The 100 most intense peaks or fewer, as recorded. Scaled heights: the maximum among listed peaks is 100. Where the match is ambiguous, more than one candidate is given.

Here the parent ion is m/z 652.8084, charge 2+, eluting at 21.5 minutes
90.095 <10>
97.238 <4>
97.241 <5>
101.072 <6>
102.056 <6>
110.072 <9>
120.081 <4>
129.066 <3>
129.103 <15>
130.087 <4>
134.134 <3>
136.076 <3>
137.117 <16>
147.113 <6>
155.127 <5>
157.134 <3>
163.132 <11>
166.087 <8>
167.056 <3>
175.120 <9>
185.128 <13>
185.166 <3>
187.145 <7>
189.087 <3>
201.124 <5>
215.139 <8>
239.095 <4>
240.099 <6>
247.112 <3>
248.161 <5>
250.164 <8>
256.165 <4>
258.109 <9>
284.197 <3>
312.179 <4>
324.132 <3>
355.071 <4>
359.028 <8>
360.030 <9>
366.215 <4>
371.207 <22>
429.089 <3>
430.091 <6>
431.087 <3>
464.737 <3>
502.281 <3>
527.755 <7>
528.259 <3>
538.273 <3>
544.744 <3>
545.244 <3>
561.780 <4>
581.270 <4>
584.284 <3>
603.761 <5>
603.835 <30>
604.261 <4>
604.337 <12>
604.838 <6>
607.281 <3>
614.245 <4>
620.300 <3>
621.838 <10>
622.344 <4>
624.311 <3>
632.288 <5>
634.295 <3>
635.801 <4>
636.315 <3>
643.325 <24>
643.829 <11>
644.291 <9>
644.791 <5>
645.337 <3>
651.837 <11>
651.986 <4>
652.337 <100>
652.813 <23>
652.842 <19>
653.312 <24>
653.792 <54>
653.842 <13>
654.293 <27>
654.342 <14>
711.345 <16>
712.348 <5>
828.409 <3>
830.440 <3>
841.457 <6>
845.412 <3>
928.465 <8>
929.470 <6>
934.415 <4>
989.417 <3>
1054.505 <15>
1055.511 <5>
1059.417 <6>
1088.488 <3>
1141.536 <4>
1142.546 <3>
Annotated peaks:
y1 +R(+10.01): 185.128
y2 +W: 371.207
y5 +PQD: 711.345
y8^2 +NNK(+8.01): 538.273
b8: 934.415
y6-NH3: 830.440
precursor-NH3^2: 644.291
precursor^2: 652.813
Imm-Q: 101.072
precursor-NH3^2 iso1: 644.791
precursor^2 iso1: 653.312
y5 iso1: 712.348
Best hit: NDNNK(+8.01)PQDWR(+10.01)
Match confidence: weak
Observed mass: 1303.602 Da

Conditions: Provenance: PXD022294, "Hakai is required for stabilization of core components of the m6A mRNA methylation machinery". The sample was obtained from Drosophila melanogaster. The digestion used trypsin. Fragmentation by HCD; spectra measured on Q Exactive Plus.